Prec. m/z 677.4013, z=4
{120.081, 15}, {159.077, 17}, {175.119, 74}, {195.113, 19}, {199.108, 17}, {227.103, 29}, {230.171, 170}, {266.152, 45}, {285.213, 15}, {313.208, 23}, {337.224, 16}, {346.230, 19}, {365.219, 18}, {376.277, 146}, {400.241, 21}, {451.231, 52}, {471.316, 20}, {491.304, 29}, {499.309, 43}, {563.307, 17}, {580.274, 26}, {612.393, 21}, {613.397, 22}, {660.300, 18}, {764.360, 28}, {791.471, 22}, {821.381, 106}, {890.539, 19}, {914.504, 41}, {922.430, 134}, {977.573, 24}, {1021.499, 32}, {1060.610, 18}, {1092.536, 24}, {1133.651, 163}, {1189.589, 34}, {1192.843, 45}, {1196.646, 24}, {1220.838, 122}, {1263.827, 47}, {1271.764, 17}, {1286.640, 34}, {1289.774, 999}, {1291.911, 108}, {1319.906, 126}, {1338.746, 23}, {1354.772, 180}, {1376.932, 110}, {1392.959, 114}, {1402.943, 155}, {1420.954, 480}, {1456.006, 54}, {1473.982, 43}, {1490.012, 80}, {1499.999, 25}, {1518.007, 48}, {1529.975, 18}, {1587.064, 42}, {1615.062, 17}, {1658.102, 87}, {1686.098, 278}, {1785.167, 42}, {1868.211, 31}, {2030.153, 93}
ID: (tmt)-LK(tmt)YK(tmt)VTPPAVTGSPEFER (very high, 99%)
Mass error: +1.3 ppm
Share of listed intensity explained: 52%
Cleavages seen: 12 of 17
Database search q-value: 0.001
Protein's organism: Homo sapiens
Peak labels: Imm-F = 120.081; y1 = 175.119; tag ion = 230.171; PPA internal = 266.152; PPAV internal = 365.219; y3 = 451.231; y4 = 580.274; y5-NH3 = 660.300; y6 = 764.360; y7 = 821.381; y8 = 922.430; y9 = 1021.499; y10 = 1092.536; y11 = 1189.589; a4 = 1192.843; b4 = 1220.838; y12 = 1286.640; a5 = 1291.911; b5 = 1319.906; a6 = 1392.959; b6-H2O = 1402.943; b6 = 1420.954; a7 = 1490.012; b7-H2O = 1499.999; b7 = 1518.007; a8 = 1587.064; b8 = 1615.062; a9 = 1658.102; b9 = 1686.098; b10 = 1785.167; b11-H2O = 1868.211

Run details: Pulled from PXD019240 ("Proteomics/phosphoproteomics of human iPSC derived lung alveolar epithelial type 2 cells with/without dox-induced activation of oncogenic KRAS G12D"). Taxonomy: Homo sapiens. Experimental condition: strain: iPSC line with NKX2-1 GFP and SFTPC tdTomato reporters; material: iPSC-derived alveolar epithelial type 2 cells; genotype: doxycycline-inducible KRAS G12D in AAVS1; extract: whole proteome; tmt mix: doxycycline vs vehicle. Digest: trypsin. Instrument for these spectra: Q Exactive HF-X. The peak lists were processed by MaxQuant, which moves fragments of known charge to their 1+ m/z.